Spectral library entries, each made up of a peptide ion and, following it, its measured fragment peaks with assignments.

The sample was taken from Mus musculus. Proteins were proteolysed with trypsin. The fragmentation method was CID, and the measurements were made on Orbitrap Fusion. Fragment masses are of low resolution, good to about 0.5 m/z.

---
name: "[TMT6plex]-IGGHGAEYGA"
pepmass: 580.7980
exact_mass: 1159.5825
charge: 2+
msms:
- peak_mz: 193.4
  int: 0.027
- peak_mz: 221.1
  int: 0.166
- peak_mz: 230.3
  int: 0.022
- peak_mz: 258.1
  int: 0.031
- peak_mz: 265.2
  int: 0.059
- peak_mz: 275.2
  int: 0.031
- peak_mz: 283.6
  int: 0.028
- peak_mz: 293.3
  int: 0.079
- peak_mz: 297.7
  int: 0.042
- peak_mz: 304.2
  int: 0.056
- peak_mz: 310.2
  int: 0.278
  label: "y3"
- peak_mz: 326.2
  int: 0.065
- peak_mz: 332.0
  int: 0.039
- peak_mz: 343.3
  int: 0.024
  label: "b1"
- peak_mz: 361.8
  int: 0.180
  label: "b6 2+"
- peak_mz: 364.2
  int: 0.042
- peak_mz: 376.3
  int: 0.044
- peak_mz: 393.2
  int: 0.051
- peak_mz: 403.3
  int: 0.070
- peak_mz: 404.3
  int: 0.023
- peak_mz: 412.2
  int: 0.090
- peak_mz: 417.3
  int: 0.110
  label: "b7-H2O 2+"
- peak_mz: 421.3
  int: 0.118
  label: "y4-H2O"
- peak_mz: 426.3
  int: 1.000
  label: "b7 2+"
- peak_mz: 435.2
  int: 0.024
- peak_mz: 439.3
  int: 0.051
- peak_mz: 457.4
  int: 0.093
  label: "b3"
- peak_mz: 463.4
  int: 0.022
- peak_mz: 478.4
  int: 0.031
- peak_mz: 491.5
  int: 0.052
- peak_mz: 493.1
  int: 0.031
- peak_mz: 493.8
  int: 0.244
- peak_mz: 498.8
  int: 0.043
- peak_mz: 507.8
  int: 0.835
  label: "b8 2+"
- peak_mz: 509.1
  int: 0.045
- peak_mz: 522.4
  int: 0.066
- peak_mz: 531.3
  int: 0.022
- peak_mz: 536.3
  int: 0.764
  label: "b9 2+"
- peak_mz: 540.2
  int: 0.022
- peak_mz: 545.4
  int: 0.032
- peak_mz: 546.1
  int: 0.033
- peak_mz: 548.9
  int: 0.034
- peak_mz: 557.7
  int: 0.062
- peak_mz: 558.7
  int: 0.028
- peak_mz: 559.4
  int: 0.034
- peak_mz: 562.9
  int: 0.069
- peak_mz: 566.5
  int: 0.078
  label: "a4"
- peak_mz: 567.4
  int: 0.056
- peak_mz: 571.9
  int: 0.549
  label: "p-H2O 2+"
- peak_mz: 594.4
  int: 0.354
  label: "b4"
- peak_mz: 650.5
  int: 0.034
- peak_mz: 651.5
  int: 0.158
  label: "b5"
- peak_mz: 669.2
  int: 0.022
- peak_mz: 670.7
  int: 0.023
- peak_mz: 672.4
  int: 0.033
- peak_mz: 694.5
  int: 0.031
  label: "a6"
- peak_mz: 704.5
  int: 0.068
- peak_mz: 722.5
  int: 0.534
  label: "b6"
- peak_mz: 785.4
  int: 0.028
- peak_mz: 818.5
  int: 0.046
  label: "y9"
- peak_mz: 823.6
  int: 0.024
- peak_mz: 851.5
  int: 0.879
  label: "b7"
- peak_mz: 852.4
  int: 0.050
  label: "b7 isotope"
- peak_mz: 1004.4
  int: 0.022
Estimated confidence: 99%

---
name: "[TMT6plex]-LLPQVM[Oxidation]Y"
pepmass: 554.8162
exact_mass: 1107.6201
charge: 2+
msms:
- peak_mz: 165.0
  int: 0.019
- peak_mz: 182.3
  int: 0.026
  label: "y1"
- peak_mz: 200.2
  int: 0.025
- peak_mz: 247.3
  int: 0.034
- peak_mz: 248.3
  int: 0.031
- peak_mz: 265.3
  int: 0.022
- peak_mz: 282.9
  int: 0.034
- peak_mz: 292.9
  int: 0.015
- peak_mz: 311.3
  int: 0.023
- peak_mz: 312.3
  int: 0.014
- peak_mz: 329.2
  int: 0.463
  label: "y2"
- peak_mz: 359.3
  int: 0.027
- peak_mz: 362.2
  int: 0.015
- peak_mz: 376.6
  int: 0.024
- peak_mz: 386.2
  int: 0.028
- peak_mz: 390.9
  int: 0.100
- peak_mz: 401.8
  int: 0.023
- peak_mz: 428.3
  int: 0.232
  label: "y3"
- peak_mz: 433.5
  int: 0.041
- peak_mz: 444.5
  int: 0.015
- peak_mz: 456.4
  int: 1.000
  label: "b2"
- peak_mz: 462.5
  int: 0.019
- peak_mz: 464.4
  int: 0.874
- peak_mz: 465.3
  int: 0.032
- peak_mz: 466.7
  int: 0.014
- peak_mz: 472.2
  int: 0.092
- peak_mz: 473.2
  int: 0.032
- peak_mz: 476.8
  int: 0.043
- peak_mz: 478.8
  int: 0.039
- peak_mz: 479.8
  int: 0.016
- peak_mz: 489.4
  int: 0.018
- peak_mz: 501.5
  int: 0.101
- peak_mz: 509.7
  int: 0.031
- peak_mz: 510.4
  int: 0.041
- peak_mz: 522.8
  int: 0.113
- peak_mz: 527.9
  int: 0.040
- peak_mz: 531.9
  int: 0.032
- peak_mz: 533.3
  int: 0.036
- peak_mz: 536.9
  int: 0.023
- peak_mz: 542.7
  int: 0.026
- peak_mz: 546.0
  int: 0.110
  label: "p-H2O 2+"
- peak_mz: 548.9
  int: 0.039
- peak_mz: 587.6
  int: 0.041
- peak_mz: 617.4
  int: 0.019
- peak_mz: 639.5
  int: 0.047
- peak_mz: 652.1
  int: 0.019
- peak_mz: 653.4
  int: 0.696
  label: "y5"
- peak_mz: 654.2
  int: 0.118
- peak_mz: 672.3
  int: 0.100
- peak_mz: 681.5
  int: 0.308
  label: "b4"
- peak_mz: 717.1
  int: 0.020
- peak_mz: 747.7
  int: 0.014
- peak_mz: 751.7
  int: 0.018
- peak_mz: 753.5
  int: 0.024
- peak_mz: 766.6
  int: 0.053
- peak_mz: 774.9
  int: 0.024
- peak_mz: 780.0
  int: 0.040
- peak_mz: 780.7
  int: 0.600
  label: "b5"
- peak_mz: 861.7
  int: 0.026
- peak_mz: 910.6
  int: 0.017
  label: "b6-NH3"
- peak_mz: 919.6
  int: 0.023
- peak_mz: 927.7
  int: 0.137
  label: "b6"
- peak_mz: 930.9
  int: 0.018
- peak_mz: 1060.7
  int: 0.015
Estimated confidence: 98%

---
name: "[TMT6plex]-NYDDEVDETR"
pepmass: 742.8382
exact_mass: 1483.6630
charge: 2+
msms:
- peak_mz: 230.3
  int: 0.051
- peak_mz: 245.2
  int: 0.039
- peak_mz: 259.3
  int: 0.056
  label: "y2-NH3"
- peak_mz: 276.3
  int: 0.567
  label: "y2"
- peak_mz: 277.3
  int: 0.049
- peak_mz: 323.2
  int: 0.056
- peak_mz: 344.3
  int: 0.197
  label: "b1"
- peak_mz: 376.3
  int: 0.126
- peak_mz: 387.3
  int: 0.106
  label: "y3-H2O"
- peak_mz: 405.3
  int: 0.699
  label: "y3"
- peak_mz: 463.6
  int: 0.168
- peak_mz: 503.2
  int: 0.096
- peak_mz: 507.4
  int: 0.114
  label: "b2"
- peak_mz: 520.5
  int: 0.077
  label: "y4"
- peak_mz: 525.4
  int: 0.049
- peak_mz: 573.5
  int: 0.046
- peak_mz: 591.4
  int: 0.109
- peak_mz: 619.4
  int: 0.189
  label: "y5"
- peak_mz: 622.4
  int: 0.638
  label: "b3"
- peak_mz: 623.2
  int: 0.036
  label: "b3 isotope"
- peak_mz: 654.5
  int: 0.036
- peak_mz: 662.5
  int: 0.040
- peak_mz: 665.3
  int: 0.047
- peak_mz: 679.1
  int: 0.041
- peak_mz: 685.9
  int: 0.038
- peak_mz: 694.1
  int: 0.074
- peak_mz: 710.9
  int: 0.050
- peak_mz: 712.2
  int: 0.063
- peak_mz: 713.4
  int: 0.038
- peak_mz: 720.0
  int: 0.043
- peak_mz: 721.5
  int: 0.181
- peak_mz: 730.6
  int: 0.140
- peak_mz: 734.4
  int: 0.346
- peak_mz: 737.5
  int: 0.520
  label: "b4"
- peak_mz: 748.3
  int: 0.082
  label: "y6"
- peak_mz: 788.8
  int: 0.035
- peak_mz: 840.5
  int: 0.048
- peak_mz: 863.5
  int: 0.411
  label: "y7"
- peak_mz: 866.4
  int: 0.282
  label: "b5"
- peak_mz: 876.5
  int: 0.062
- peak_mz: 894.3
  int: 0.192
- peak_mz: 937.7
  int: 0.041
  label: "a6"
- peak_mz: 965.6
  int: 0.179
  label: "b6"
- peak_mz: 978.6
  int: 0.109
  label: "y8"
- peak_mz: 1080.6
  int: 1.000
  label: "b7"
- peak_mz: 1085.8
  int: 0.069
- peak_mz: 1091.6
  int: 0.070
- peak_mz: 1109.6
  int: 0.047
- peak_mz: 1123.6
  int: 0.038
  label: "y9-H2O"
- peak_mz: 1141.6
  int: 0.084
  label: "y9"
- peak_mz: 1142.5
  int: 0.040
  label: "y9 isotope"
- peak_mz: 1162.9
  int: 0.111
- peak_mz: 1184.6
  int: 0.043
- peak_mz: 1191.5
  int: 0.036
- peak_mz: 1209.7
  int: 0.738
  label: "b8"
- peak_mz: 1210.4
  int: 0.063
- peak_mz: 1255.7
  int: 0.070
- peak_mz: 1309.9
  int: 0.035
- peak_mz: 1310.8
  int: 0.144
  label: "b9"
- peak_mz: 1312.6
  int: 0.049
- peak_mz: 1326.8
  int: 0.109
- peak_mz: 1327.8
  int: 0.122
- peak_mz: 1329.1
  int: 0.042
- peak_mz: 1329.8
  int: 0.036
Estimated confidence: 99%

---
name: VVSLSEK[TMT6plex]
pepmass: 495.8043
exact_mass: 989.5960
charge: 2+
msms:
- peak_mz: 171.2
  int: 0.219
  label: "a2"
- peak_mz: 173.2
  int: 0.068
- peak_mz: 199.2
  int: 0.254
  label: "b2"
- peak_mz: 201.1
  int: 0.090
- peak_mz: 230.1
  int: 0.011
- peak_mz: 268.3
  int: 0.070
  label: "b3-H2O"
- peak_mz: 282.3
  int: 0.012
- peak_mz: 286.3
  int: 0.112
  label: "b3"
- peak_mz: 288.3
  int: 0.017
- peak_mz: 296.8
  int: 0.021
- peak_mz: 300.3
  int: 0.024
- peak_mz: 336.3
  int: 0.016
- peak_mz: 353.4
  int: 0.099
  label: "y4 2+"
- peak_mz: 354.5
  int: 0.015
- peak_mz: 355.3
  int: 0.013
- peak_mz: 369.4
  int: 0.017
- peak_mz: 371.3
  int: 0.087
- peak_mz: 375.6
  int: 0.023
- peak_mz: 376.4
  int: 0.455
  label: "y1"
- peak_mz: 380.5
  int: 0.026
- peak_mz: 381.4
  int: 0.382
  label: "b4-H2O"
- peak_mz: 387.1
  int: 0.020
- peak_mz: 387.9
  int: 0.032
- peak_mz: 396.8
  int: 0.179
  label: "y5 2+"
- peak_mz: 399.3
  int: 0.122
  label: "b4"
- peak_mz: 409.4
  int: 0.010
- peak_mz: 417.3
  int: 0.011
- peak_mz: 430.3
  int: 0.012
- peak_mz: 440.3
  int: 0.012
- peak_mz: 444.8
  int: 0.014
- peak_mz: 446.4
  int: 0.011
- peak_mz: 450.3
  int: 0.044
- peak_mz: 458.3
  int: 0.018
- peak_mz: 459.7
  int: 0.016
- peak_mz: 466.3
  int: 0.018
- peak_mz: 468.2
  int: 0.086
- peak_mz: 471.6
  int: 0.015
- peak_mz: 474.3
  int: 0.037
- peak_mz: 477.8
  int: 0.085
- peak_mz: 481.7
  int: 0.027
- peak_mz: 484.9
  int: 0.023
- peak_mz: 486.6
  int: 0.338
- peak_mz: 487.4
  int: 0.084
- peak_mz: 488.3
  int: 0.020
- peak_mz: 489.5
  int: 0.048
- peak_mz: 502.1
  int: 0.011
- peak_mz: 505.4
  int: 0.419
  label: "y2"
- peak_mz: 506.3
  int: 0.024
  label: "y2 isotope"
- peak_mz: 531.4
  int: 0.027
- peak_mz: 569.5
  int: 0.021
- peak_mz: 574.4
  int: 0.050
  label: "y3-H2O"
- peak_mz: 579.3
  int: 0.041
- peak_mz: 587.4
  int: 0.022
  label: "a6"
- peak_mz: 588.6
  int: 0.012
- peak_mz: 591.8
  int: 0.028
- peak_mz: 592.5
  int: 1.000
  label: "y3"
- peak_mz: 593.4
  int: 0.034
  label: "y3 isotope"
- peak_mz: 597.4
  int: 0.086
  label: "b6-H2O"
- peak_mz: 615.4
  int: 0.159
  label: "b6"
- peak_mz: 705.5
  int: 0.178
  label: "y4"
- peak_mz: 774.6
  int: 0.028
  label: "y5-H2O"
- peak_mz: 792.6
  int: 0.799
  label: "y5"
- peak_mz: 793.5
  int: 0.028
  label: "y5 isotope"
Estimated confidence: 99%